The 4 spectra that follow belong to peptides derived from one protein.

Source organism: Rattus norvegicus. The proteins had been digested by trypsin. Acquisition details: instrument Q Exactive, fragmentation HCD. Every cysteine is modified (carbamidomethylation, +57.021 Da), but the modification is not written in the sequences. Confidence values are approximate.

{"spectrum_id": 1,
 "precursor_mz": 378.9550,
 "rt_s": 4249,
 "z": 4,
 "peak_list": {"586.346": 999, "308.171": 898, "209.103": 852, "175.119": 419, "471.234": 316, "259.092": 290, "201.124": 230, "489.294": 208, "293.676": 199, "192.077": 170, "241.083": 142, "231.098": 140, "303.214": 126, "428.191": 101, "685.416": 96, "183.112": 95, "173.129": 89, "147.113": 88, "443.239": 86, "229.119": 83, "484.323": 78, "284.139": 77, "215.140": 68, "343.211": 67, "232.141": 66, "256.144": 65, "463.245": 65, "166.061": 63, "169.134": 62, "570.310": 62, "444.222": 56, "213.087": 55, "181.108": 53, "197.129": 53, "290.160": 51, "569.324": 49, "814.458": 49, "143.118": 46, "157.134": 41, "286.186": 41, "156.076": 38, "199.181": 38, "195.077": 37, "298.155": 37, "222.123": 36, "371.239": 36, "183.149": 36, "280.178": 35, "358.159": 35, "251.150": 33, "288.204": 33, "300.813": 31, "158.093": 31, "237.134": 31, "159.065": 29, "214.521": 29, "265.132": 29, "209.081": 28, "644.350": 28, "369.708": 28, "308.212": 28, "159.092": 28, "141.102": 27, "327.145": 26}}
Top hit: AHVYVEEVPWKR (0.99)
Marked peaks: 158.093 [y1-NH3] | 159.092 [imm W] | 169.134 [int(VP-CO)] | 175.119 [y1] | 181.108 [a2] | 197.129 [int(VP)] | 201.124 [int(VE-CO)] | 209.103 [b2] | 229.119 [int(VE)] | 231.098 [int(EE-CO)] | 237.134 [int(HV)] | 241.083 [int(EE-H2O)] | 256.144 [int(PW-CO)] | 259.092 [int(EE)] | 280.178 [a3] | 284.139 [int(PW)] | 286.186 [y2-NH3] | 290.160 [b3-H2O] | 293.676 [y4++] | 303.214 [y2] | 308.171 [b3] | 343.211 [y5++] | 358.159 [int(VEE)] | 443.239 [a4] | 463.245 [y7-H2O++] | 471.234 [b4] | 489.294 [y3] | 569.324 [y4-NH3] | 570.310 [b5] | 586.346 [y4] | 685.416 [y5] | 814.458 [y6]

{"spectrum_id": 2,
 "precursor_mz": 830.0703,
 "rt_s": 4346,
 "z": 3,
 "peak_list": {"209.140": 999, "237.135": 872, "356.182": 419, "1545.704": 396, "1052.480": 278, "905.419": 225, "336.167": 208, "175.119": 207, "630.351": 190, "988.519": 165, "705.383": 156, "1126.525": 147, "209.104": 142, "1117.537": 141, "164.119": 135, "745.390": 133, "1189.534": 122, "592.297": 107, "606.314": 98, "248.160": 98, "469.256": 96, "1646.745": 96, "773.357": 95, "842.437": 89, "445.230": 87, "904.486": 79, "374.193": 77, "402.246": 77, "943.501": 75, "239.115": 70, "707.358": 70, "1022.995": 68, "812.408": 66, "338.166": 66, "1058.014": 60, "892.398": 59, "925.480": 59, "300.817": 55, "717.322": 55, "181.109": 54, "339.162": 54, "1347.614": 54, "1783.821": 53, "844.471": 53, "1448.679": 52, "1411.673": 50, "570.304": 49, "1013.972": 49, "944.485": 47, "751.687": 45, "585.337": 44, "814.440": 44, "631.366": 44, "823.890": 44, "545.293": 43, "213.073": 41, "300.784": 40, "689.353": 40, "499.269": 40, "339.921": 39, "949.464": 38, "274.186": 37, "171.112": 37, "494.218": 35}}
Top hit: HVHAFIHTPTGTHFCDVEQVR (0.99)
Marked peaks: 175.119 [y1] | 181.109 [int(HA-CO)] | 209.104 [int(HA)] | 209.140 [a2] | 237.135 [b2] | 239.115 [int(HT)] | 274.186 [y2] | 336.167 [int(HTP)] | 356.182 [b3-H2O] | 374.193 [b3] | 402.246 [y3] | 445.230 [b4] | 469.256 [int(HAFI)] | 592.297 [b5] | 630.351 [y5] | 705.383 [b6] | 745.390 [y6] | 773.357 [y13++] | 814.440 [a7] | 823.890 [y14++] | 842.437 [b7] | 892.398 [y15++] | 905.419 [y7] | 925.480 [b8-H2O] | 943.501 [b8] | 1013.972 [y17-NH3++] | 1052.480 [y8] | 1058.014 [y18++] | 1117.537 [y19-H2O++] | 1126.525 [y19++] | 1189.534 [y9] | 1347.614 [y11] | 1448.679 [y12] | 1545.704 [y13] | 1646.745 [y14] | 1783.821 [y15]

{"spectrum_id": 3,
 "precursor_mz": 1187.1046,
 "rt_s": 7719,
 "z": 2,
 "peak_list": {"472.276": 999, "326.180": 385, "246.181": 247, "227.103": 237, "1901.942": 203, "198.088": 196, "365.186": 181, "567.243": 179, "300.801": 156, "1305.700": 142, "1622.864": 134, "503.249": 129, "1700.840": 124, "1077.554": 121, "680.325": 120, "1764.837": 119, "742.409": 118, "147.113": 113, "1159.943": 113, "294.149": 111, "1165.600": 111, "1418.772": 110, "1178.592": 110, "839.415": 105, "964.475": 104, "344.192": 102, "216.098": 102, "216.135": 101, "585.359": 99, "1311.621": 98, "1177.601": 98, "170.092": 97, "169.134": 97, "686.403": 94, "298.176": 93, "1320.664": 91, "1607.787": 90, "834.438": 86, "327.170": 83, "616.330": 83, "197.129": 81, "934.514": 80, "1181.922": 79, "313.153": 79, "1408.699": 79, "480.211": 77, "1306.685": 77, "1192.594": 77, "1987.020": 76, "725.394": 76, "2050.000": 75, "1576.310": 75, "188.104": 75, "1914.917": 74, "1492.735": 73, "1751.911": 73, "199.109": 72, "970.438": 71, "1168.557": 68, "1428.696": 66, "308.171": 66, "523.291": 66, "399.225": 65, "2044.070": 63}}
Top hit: TTQSGFEGFIKDQFTTLPEVK (0.99)
Marked peaks: 147.113 [y1] | 246.181 [y2] | 313.153 [b3-H2O] | 472.276 [y4] | 585.359 [y5] | 686.403 [y6] | 934.514 [y8] | 1077.554 [y19-NH3++] | 1177.601 [y10] | 1178.592 [precursor-NH3++] | 1305.700 [y11] | 1311.621 [b12] | 1418.772 [y12] | 1622.864 [y14] | 1751.911 [y15] | 1901.942 [b17]
Probable co-eluting peptide: QSKPVTTPEEIAQVATISANGDKDIGNIISDAM[Oxidation]K (3+), giving 216.098 [b2] | 294.149 [y2] | 344.192 [b3] | 365.186 [y3] | 480.211 [y4] | 567.243 [y5] | 680.325 [y6] | 742.409 [b7] | 964.475 [y9] | 1492.735 [y14] | 1764.837 [y17] | 2050.000 [y20]

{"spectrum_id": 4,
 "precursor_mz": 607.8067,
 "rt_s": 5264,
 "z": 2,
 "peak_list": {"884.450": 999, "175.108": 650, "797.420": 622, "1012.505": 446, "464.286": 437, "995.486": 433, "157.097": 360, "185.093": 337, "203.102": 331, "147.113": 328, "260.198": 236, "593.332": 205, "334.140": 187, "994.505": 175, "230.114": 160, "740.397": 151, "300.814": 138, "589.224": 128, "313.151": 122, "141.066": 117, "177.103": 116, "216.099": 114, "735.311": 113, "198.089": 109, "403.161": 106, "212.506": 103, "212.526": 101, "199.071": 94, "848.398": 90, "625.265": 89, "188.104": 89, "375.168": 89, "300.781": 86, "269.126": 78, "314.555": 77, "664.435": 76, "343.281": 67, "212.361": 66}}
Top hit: TTQSGFEGFIK (0.99)
Marked peaks: 147.113 [y1] | 175.108 [a2] | 185.093 [b2-H2O] | 188.104 [int(QS-CO)] | 198.089 [int(QS-H2O)] | 203.102 [b2] | 216.099 [int(QS)] | 230.114 [int(TQ)] | 260.198 [y2] | 313.151 [b3-H2O] | 334.140 [int(GFE)] | 464.286 [y4] | 593.332 [y5] | 740.397 [y6] | 797.420 [y7] | 884.450 [y8] | 994.505 [y9-H2O] | 995.486 [y9-NH3] | 1012.505 [y9]

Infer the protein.
Uricase (Uox, P09118).

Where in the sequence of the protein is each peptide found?
AHVYVEEVPWKR (108-119), HVHAFIHTPTGTHFCDVEQVR (127-147), TTQSGFEGFIK (165-175), TTQSGFEGFIKDQFTTLPEVK (165-185).

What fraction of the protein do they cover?
Residue count: 54 covered of 303 total (18%).